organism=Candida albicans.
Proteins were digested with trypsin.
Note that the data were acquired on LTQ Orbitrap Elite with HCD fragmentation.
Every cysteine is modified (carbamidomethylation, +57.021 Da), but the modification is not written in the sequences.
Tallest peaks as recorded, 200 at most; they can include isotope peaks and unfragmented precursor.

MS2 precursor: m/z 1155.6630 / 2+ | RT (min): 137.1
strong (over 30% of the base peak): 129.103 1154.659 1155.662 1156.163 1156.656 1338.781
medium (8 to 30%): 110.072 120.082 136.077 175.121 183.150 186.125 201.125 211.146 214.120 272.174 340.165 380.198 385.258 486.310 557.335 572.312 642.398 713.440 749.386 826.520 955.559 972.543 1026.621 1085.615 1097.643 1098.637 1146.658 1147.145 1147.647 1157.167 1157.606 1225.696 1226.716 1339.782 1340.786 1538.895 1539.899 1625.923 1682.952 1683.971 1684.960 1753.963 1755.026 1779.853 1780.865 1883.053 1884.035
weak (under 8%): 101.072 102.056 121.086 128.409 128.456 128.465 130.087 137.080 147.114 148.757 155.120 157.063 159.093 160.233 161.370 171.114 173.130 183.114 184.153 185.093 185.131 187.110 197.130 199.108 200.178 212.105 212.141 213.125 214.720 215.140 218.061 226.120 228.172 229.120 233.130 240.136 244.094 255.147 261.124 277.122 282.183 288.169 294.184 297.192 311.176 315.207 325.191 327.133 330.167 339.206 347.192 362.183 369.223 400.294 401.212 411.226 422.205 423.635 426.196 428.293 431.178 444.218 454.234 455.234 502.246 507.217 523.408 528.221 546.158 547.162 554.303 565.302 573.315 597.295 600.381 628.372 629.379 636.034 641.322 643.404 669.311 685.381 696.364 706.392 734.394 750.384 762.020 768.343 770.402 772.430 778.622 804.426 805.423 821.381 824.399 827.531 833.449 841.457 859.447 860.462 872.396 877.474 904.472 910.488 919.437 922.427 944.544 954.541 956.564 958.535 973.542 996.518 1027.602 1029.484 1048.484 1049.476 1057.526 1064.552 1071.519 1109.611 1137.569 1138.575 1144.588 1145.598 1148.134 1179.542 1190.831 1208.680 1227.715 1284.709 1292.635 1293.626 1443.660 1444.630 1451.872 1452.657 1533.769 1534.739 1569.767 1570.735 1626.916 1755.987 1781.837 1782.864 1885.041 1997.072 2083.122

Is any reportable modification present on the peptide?
None.

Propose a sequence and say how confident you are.
KVSIEAGSSIIQAAELAGVTIPR
Match confidence: almost certain, 99%

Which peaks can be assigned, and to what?
101.072	Q immonium
102.056	E immonium
175.121	y1
200.178	a2
211.146	b2-17
228.172	b2
255.147	y2-17
272.174	y2
297.192	b3-18
315.207	b3
330.167	int. SIE
385.258	y3
400.294	a4
428.293	b4
486.310	y4
557.335	b5
628.372	b6
629.379	b6 isotope
642.398	y6
643.404	y6 isotope
685.381	b7
713.440	y7
734.394	b15-17^2+
772.430	b8
826.520	y8
833.449	y17-17^2+
841.457	b9-18
859.447	b9
944.544	a10
954.541	b10-18
955.559	y9
956.564	y9 isotope
972.543	b10
973.542	b10 isotope
1026.621	y10
1085.615	b11
1097.643	y11
1146.658	parent-18^2+
1147.145	parent-17^2+
1147.647	parent-17^2+ isotope
1155.662	parent^2+
1156.163	parent^2+ isotope
1156.656	parent^2+ 2nd isotope
1157.167	parent^2+ 3rd isotope
1208.680	y12-17
1225.696	y12
1284.709	b13
1338.781	y13
1339.782	y13 isotope
1340.786	y13 2nd isotope
1451.872	y14
1538.895	y15
1539.899	y15 isotope
1625.923	y16
1626.916	y16 isotope
1682.952	y17
1753.963	y18
1883.053	y19
2083.122	y21

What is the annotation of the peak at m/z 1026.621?
Identity of m/z 1026.621: y10 - the last 10 residues (AELAGVTIPR), charge 1+.

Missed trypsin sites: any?
Uncut after K1; total 1.